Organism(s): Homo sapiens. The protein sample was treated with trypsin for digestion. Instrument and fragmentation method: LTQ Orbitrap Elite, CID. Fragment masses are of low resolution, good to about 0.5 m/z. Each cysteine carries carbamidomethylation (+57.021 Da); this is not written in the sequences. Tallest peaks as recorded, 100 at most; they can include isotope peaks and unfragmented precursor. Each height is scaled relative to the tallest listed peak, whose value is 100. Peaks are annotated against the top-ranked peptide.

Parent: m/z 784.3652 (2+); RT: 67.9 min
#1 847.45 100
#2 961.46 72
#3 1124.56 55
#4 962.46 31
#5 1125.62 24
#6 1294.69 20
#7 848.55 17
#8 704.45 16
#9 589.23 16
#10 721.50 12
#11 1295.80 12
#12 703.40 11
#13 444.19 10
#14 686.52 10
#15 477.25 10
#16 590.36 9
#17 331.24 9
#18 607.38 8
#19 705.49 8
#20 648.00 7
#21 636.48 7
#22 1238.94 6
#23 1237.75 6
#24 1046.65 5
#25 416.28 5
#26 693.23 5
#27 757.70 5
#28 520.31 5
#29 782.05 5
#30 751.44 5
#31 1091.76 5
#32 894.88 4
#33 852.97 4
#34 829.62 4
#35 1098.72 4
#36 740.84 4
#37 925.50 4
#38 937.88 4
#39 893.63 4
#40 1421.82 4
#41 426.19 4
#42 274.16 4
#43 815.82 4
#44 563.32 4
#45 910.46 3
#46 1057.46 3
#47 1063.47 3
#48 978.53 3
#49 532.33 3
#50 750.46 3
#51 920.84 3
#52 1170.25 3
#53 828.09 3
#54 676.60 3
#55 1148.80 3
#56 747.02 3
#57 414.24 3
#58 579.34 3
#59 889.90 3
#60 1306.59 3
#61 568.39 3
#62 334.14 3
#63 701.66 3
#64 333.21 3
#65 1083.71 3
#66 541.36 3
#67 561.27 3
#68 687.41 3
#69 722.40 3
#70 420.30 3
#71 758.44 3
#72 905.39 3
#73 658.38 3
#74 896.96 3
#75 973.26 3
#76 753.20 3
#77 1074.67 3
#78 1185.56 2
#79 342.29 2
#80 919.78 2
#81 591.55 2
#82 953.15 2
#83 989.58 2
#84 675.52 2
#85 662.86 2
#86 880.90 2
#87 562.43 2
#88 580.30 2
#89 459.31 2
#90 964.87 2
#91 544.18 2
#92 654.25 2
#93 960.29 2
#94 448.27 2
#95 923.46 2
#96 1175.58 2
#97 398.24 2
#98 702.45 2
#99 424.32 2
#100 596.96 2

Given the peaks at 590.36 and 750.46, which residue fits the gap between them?
It works out to 160.10, which fits cysteine (C) with carbamidomethylation (residue mass 160.03).

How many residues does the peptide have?
A total of 14 residues.

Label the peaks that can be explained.
333.21 [y3 +ADK], 420.30 [y4 +S], 477.25 [y5 +G], 590.36 [y6 +L], 750.46 [y7 +C], 847.45 [y8 +P], 961.46 [y9 +N], 1124.56 [y10 +Y], 1294.69 [y12 +GL], 274.16 [b2 +SW], 331.24 [b3 +G], 444.19 [b4 +L], 607.38 [b5 +Y], 721.50 [b6 +N], 978.53 [b8 +PC], 1306.59 [b12], 459.31 [y5-H2O], 426.19 [b4-H2O], 589.23 [b5-H2O], 703.40 [b6-H2O], 704.45 [b6-NH3], 416.28 [a4], 579.34 [a5], 591.55 [y6 iso1], 705.49 [b6-NH3 iso1], 722.40 [b6 iso1], 848.55 [y8 iso1], 962.46 [y9 iso1], 1125.62 [y10 iso1], 1295.80 [y12 iso1]

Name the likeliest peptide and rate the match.
SWGLYNPCLGSADK
Assignment confidence: 0.99

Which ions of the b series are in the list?
b2, b3, b4, b5, b6, b8 and b12.

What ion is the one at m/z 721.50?
m/z 721.50 = b6; the first 6 residues (SWGLYN), charge 1+.

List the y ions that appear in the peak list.
y3, y4, y5, y6, y7, y8, y9, y10 and y12.

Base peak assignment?
Peak m/z 847.45 -> y8: the last 8 residues (PCLGSADK), charge 1+.